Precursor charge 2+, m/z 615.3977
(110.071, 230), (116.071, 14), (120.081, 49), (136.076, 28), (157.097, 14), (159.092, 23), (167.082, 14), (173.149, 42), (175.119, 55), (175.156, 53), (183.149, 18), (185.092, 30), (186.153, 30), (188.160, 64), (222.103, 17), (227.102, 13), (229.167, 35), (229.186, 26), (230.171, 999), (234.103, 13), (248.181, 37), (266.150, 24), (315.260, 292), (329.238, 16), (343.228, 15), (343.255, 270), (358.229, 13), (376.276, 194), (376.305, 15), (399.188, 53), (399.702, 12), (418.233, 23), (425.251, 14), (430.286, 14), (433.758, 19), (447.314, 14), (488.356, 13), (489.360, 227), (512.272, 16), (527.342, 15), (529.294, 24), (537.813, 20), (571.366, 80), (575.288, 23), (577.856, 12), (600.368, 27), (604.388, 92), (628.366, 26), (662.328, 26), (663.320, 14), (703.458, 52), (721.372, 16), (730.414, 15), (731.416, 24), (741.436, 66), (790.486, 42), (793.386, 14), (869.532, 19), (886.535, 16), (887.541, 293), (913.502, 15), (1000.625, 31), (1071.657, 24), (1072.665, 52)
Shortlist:
#1 (+229.16)-LPSVDLK(+229.16), 0.99
Modifications: a TMT 6/10/11-plex tag on the N-terminus and a TMT 6/10/11-plex tag on K7
Molecular formula: C51[13C]8H102N10[15N]2O15
Intensity explained: 65%
Bonds covered: 6 of 6
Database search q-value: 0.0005
Protein: Sodium-dependent phosphate transporter 1 (SLC20A1, Q8WUM9)
Position in protein: 333-339
Precursor neutral mass: 1228.781 Da
What each peak is:
(110.071, 230) (?), (116.071, 14) (?), (120.081, 49) (?), (136.076, 28) (?), (157.097, 14) (?), (159.092, 23) (?), (167.082, 14) (?), (173.149, 42) (?), (175.119, 55) (?), (175.156, 53) (?), (183.149, 18) (?), (185.092, 30) (?), (186.153, 30) (?), (188.160, 64) (?), (222.103, 17) (?), (227.102, 13) (?), (229.167, 35) (?), (229.186, 26) (?), (230.171, 999) (intact tag), (234.103, 13) (?), (248.181, 37) (?), (266.150, 24) (?), (315.260, 292) (a1), (329.238, 16) (?), (343.228, 15) (y4-H2O²⁺), (343.255, 270) (b1), (358.229, 13) (?), (376.276, 194) (y1), (376.305, 15) (?), (399.188, 53) (internal-PSVD), (399.702, 12) (?), (418.233, 23) (?), (425.251, 14) (?), (430.286, 14) (?), (433.758, 19) (?), (447.314, 14) (?), (488.356, 13) (?), (489.360, 227) (y2), (512.272, 16) (internal-PSVDL), (527.342, 15) (b3), (529.294, 24) (?), (537.813, 20) (?), (571.366, 80) (?), (575.288, 23) (?), (577.856, 12) (?), (600.368, 27) (?), (604.388, 92) (y3), (628.366, 26) (?), (662.328, 26) (?), (663.320, 14) (?), (703.458, 52) (y4), (721.372, 16) (?), (730.414, 15) (?), (731.416, 24) (?), (741.436, 66) (b5), (790.486, 42) (y5), (793.386, 14) (?), (869.532, 19) (y6-H2O), (886.535, 16) (?), (887.541, 293) (y6), (913.502, 15) (?), (1000.625, 31) (?), (1071.657, 24) (?), (1072.665, 52) (?)

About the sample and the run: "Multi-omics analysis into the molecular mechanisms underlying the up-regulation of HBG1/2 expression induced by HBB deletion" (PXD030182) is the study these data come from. The sample was taken from Homo sapiens. Recorded for this sample: strain: HUDEP2; material: cells; mixed conditions: wild type and HBB knockout. Digested with trypsin. Instrument: LTQ Orbitrap; fragmentation: HCD.